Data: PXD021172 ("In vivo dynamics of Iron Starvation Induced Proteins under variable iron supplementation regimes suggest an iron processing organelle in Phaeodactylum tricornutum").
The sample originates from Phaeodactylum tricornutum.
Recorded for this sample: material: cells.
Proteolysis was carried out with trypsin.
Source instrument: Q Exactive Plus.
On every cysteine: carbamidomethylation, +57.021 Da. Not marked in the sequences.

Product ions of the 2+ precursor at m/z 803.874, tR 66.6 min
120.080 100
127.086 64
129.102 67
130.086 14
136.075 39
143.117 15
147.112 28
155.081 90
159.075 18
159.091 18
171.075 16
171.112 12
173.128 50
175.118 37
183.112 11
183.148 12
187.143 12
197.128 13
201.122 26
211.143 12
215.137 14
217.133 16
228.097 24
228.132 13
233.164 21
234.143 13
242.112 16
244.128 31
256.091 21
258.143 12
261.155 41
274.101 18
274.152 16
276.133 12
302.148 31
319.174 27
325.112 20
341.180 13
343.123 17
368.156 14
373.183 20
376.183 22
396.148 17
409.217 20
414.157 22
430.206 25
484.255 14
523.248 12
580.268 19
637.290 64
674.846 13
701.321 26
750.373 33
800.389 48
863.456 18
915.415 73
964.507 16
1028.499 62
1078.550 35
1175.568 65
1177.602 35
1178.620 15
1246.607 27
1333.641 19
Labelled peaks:
| m/z | ion |
|---|---|
| 175.118 | y1 +R |
| 409.217 | y3 +YA |
| 701.321 | y5 +YE |
| 800.389 | y6 +V |
| 915.415 | y7 +D |
| 1028.499 | y8 +I |
| 1175.568 | y9 +F |
| 1246.607 | y10 +A |
| 1333.641 | y11 +S |
| 274.101 | b3 +DGT |
| 256.091 | b3-H2O |
| 343.123 | b4-H2O |
| 414.157 | b5-H2O |
| 376.183 | int(FID) |
| 120.080 | imm(F) |
| 136.075 | imm(Y) |
Putative peptide: DGTSAFIDVYEYAR - 99%
Mods: none
Molecular formula: C72H103N17O25
Calculated monoisotopic mass: 1605.7311 Da
Source protein: Uncharacterized protein (PTTT1_LOCUS13891, A0A8J9X2F1)
Observed mass: 1605.733 Da
Order taken from the database: D1-T3, Y10-E11, Y12-A13